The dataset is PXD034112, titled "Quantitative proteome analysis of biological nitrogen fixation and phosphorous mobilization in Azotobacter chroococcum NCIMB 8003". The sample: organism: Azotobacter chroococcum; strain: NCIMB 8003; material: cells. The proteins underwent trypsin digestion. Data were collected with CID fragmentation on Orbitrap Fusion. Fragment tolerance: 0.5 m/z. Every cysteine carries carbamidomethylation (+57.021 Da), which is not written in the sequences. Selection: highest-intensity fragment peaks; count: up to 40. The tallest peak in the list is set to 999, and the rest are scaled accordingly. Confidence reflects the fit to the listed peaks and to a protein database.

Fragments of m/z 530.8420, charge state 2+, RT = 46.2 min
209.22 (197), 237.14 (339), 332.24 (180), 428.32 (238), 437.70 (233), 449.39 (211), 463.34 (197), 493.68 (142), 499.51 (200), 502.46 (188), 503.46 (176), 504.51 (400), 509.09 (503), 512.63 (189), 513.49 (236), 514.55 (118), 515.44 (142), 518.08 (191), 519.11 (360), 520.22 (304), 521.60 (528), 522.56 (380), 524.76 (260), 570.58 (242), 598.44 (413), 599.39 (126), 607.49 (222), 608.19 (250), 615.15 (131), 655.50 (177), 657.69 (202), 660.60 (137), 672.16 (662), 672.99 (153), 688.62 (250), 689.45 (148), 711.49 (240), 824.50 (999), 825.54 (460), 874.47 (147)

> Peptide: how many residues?
Number of residues: 9.

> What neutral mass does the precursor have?
Computed: 1059.669 Da. Method: (m/z − 1.00728) × 2.

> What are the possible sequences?
HVLLPLVNR
Confidence in the match: 0.99

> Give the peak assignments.
209.22 a2; 237.14 b2; 332.24 b3-H2O; 463.34 b4; 521.60 prec-H2O++; 598.44 y5; 599.39 y5 isotope; 655.50 b6-H2O; 711.49 y6; 824.50 y7; 825.54 y7 isotope

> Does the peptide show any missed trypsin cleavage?
Zero missed sites.